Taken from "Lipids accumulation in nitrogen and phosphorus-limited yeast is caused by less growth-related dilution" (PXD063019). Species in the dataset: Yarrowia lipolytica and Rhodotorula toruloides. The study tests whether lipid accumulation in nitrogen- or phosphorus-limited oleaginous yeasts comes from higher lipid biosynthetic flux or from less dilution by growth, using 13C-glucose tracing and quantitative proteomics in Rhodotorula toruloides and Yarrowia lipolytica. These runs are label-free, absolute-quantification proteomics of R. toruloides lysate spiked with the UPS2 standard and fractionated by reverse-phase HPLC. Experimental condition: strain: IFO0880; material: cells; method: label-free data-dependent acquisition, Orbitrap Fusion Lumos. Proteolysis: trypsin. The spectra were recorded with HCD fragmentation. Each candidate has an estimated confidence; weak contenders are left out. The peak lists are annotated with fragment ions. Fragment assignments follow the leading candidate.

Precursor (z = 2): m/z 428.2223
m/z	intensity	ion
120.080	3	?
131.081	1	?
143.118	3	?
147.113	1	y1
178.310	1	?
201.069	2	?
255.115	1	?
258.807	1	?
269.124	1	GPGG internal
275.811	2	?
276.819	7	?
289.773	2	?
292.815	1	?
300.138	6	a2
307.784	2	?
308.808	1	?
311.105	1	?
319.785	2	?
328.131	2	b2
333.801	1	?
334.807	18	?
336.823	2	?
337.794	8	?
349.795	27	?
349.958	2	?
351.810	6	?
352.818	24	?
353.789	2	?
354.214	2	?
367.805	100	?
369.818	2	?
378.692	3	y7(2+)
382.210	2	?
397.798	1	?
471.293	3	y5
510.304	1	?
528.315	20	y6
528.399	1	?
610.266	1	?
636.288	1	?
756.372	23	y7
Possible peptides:
* VC(+125.05)GPGGIK - 95%
PTMs: N-ethylmaleimide on C2
Chemical formula: C37H62N10O11S
Intensity explained: 21%
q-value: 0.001
Measured neutral mass: 854.430 Da
Residues the ladder does not order: P4-I7